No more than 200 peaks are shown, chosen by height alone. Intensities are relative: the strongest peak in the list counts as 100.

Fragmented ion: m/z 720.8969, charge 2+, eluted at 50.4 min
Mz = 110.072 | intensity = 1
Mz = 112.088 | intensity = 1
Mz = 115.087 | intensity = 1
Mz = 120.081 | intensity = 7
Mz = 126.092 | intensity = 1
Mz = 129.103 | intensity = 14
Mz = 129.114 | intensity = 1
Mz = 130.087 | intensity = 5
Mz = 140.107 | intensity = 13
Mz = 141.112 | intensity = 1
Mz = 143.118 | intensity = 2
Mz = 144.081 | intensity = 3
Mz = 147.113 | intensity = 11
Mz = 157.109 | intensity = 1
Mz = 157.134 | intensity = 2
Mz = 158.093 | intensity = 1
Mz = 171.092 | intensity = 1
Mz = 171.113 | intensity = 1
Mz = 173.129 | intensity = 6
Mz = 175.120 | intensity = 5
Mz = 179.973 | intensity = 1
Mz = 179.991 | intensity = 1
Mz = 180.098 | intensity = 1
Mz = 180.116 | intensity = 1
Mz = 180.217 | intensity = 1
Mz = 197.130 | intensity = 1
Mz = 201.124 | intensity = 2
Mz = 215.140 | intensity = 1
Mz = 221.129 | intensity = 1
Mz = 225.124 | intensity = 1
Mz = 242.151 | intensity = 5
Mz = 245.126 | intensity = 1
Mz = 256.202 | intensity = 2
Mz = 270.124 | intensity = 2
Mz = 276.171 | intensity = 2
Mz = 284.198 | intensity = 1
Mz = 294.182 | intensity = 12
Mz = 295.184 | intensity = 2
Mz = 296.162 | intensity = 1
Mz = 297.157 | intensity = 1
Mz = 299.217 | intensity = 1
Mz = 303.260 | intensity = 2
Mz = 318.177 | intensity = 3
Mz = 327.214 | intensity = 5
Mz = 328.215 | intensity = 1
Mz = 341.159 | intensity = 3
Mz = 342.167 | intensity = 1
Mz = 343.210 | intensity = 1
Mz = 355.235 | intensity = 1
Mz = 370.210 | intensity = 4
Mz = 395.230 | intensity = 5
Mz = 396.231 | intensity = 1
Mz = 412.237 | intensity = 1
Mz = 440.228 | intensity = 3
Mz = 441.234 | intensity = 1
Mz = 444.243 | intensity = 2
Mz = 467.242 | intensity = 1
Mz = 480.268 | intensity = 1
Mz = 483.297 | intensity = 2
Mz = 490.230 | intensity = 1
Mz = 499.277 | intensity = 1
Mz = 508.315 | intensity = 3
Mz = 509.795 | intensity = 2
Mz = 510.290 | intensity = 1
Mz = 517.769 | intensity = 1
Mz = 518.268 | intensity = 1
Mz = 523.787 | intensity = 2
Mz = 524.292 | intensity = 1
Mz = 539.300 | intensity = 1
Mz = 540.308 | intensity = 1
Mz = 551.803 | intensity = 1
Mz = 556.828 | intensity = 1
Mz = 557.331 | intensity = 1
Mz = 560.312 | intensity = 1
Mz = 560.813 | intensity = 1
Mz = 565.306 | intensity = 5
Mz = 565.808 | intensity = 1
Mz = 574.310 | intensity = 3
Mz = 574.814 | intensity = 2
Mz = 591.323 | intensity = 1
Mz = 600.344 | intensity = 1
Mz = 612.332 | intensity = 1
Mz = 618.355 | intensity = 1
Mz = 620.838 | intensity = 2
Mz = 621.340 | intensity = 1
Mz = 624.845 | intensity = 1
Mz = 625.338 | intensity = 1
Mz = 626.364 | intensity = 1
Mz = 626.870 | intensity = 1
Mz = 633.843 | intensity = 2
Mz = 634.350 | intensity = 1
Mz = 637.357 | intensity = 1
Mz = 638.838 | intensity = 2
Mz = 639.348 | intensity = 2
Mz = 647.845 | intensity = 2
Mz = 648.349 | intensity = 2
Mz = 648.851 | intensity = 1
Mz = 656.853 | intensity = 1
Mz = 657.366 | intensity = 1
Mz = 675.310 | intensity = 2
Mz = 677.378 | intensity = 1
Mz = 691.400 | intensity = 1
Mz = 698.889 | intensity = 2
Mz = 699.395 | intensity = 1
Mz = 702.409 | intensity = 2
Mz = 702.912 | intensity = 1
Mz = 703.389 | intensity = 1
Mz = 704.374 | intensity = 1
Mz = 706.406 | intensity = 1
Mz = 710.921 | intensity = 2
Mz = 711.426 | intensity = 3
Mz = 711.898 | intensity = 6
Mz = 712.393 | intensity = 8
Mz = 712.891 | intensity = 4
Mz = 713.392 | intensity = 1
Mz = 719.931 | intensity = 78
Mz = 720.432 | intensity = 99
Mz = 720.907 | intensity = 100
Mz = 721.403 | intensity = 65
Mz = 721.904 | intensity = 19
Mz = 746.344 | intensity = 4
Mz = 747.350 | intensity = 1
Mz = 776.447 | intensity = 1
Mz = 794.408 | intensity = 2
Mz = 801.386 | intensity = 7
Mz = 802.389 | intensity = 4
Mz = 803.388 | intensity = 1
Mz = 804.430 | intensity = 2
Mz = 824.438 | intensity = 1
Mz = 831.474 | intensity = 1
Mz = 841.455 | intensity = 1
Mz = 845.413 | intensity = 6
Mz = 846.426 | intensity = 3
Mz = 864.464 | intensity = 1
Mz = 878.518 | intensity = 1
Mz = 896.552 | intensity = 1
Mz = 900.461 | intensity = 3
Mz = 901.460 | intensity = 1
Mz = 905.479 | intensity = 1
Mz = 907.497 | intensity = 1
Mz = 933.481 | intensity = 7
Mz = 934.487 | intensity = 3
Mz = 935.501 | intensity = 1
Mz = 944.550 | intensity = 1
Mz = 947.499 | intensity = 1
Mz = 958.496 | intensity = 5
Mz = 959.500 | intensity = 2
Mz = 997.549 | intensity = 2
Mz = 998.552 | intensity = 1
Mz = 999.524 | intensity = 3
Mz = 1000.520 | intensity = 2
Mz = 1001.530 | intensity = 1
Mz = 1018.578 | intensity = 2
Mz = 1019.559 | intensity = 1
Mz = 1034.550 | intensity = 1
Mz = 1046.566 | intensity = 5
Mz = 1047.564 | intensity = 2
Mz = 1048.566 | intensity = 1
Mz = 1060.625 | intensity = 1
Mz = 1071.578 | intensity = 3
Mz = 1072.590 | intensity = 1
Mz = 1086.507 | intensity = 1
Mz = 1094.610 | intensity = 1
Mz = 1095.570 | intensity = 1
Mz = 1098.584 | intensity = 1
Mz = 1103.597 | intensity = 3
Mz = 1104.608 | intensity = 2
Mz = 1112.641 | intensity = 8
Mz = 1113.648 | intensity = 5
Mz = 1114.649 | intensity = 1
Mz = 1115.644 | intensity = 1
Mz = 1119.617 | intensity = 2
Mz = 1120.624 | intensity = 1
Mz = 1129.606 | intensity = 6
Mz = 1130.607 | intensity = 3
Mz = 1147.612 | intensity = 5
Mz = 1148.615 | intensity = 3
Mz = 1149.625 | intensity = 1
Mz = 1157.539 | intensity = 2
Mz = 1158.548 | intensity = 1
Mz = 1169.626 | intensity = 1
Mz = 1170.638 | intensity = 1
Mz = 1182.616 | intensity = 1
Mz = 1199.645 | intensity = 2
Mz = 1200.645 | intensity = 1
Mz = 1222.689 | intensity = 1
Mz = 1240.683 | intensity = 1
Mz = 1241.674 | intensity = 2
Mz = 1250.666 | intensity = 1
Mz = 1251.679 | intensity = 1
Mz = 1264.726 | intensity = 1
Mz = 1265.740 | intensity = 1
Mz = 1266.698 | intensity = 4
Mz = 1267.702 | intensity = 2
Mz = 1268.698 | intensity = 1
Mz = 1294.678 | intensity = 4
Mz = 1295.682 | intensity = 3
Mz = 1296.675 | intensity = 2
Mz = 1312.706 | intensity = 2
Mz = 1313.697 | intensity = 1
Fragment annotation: y1 (147.113); y2 (294.182); y3 (395.230); y4 (508.315); y5 (637.357); y7 (841.455); y8 (997.549); y8²⁺ (499.277); y10 (1240.683); y10²⁺ (620.838); y11²⁺ (677.378); b2 (201.124); b4 (444.243); b5 (600.344); b6 (657.366); b8 (933.481); b8²⁺ (467.242); b9 (1046.566); b9²⁺ (523.787); b10 (1147.612); b10²⁺ (574.310); b11 (1294.678); b11²⁺ (647.845); y1-H2O (129.103); y1-NH3 (130.087); y2-H2O (276.171); y10-NH3²⁺ (612.332); b10-H2O (1129.606); b10-H2O²⁺ (565.306); b11-H2O²⁺ (638.838); a2 (173.129); a10 (1119.617); precursor-H2O²⁺ (711.898); int(LT-H2O) (197.130); int(LT) (215.140); imm. R-NH3 (112.088); imm. F (120.081); imm. R (129.114); y2 iso1 (295.184); y3 iso1 (396.231); b9²⁺ iso1 (524.292); b10-H2O²⁺ iso1 (565.808); b10²⁺ iso1 (574.814); y10²⁺ iso1 (621.340); b11²⁺ iso1 (648.349); b11²⁺ iso2 (648.851); precursor-H2O²⁺ iso1 (712.393); precursor-H2O²⁺ iso2 (712.891); precursor-H2O²⁺ iso3 (713.392); b8 iso1 (934.487); y8 iso1 (998.552); b9 iso1 (1047.564); b9 iso2 (1048.566); a10 iso1 (1120.624); b10-H2O iso1 (1130.607); b10 iso1 (1148.615); b10 iso2 (1149.625); b11 iso1 (1295.682); b11 iso2 (1296.675)
Best match: SLKDRGFELTFK (firm, 99%)
Formula: C66H105N17O19 | Precursor error: +1.4 ppm | Explained intensity: 23% | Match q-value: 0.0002

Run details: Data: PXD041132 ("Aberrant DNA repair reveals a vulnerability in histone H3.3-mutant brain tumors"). Sample: Homo sapiens. Sample details: strain: U2OS; material: cells (histone gel bands from total extract). Proteolysis was carried out with trypsin. Spectra were recorded on Q Exactive HF using HCD fragmentation.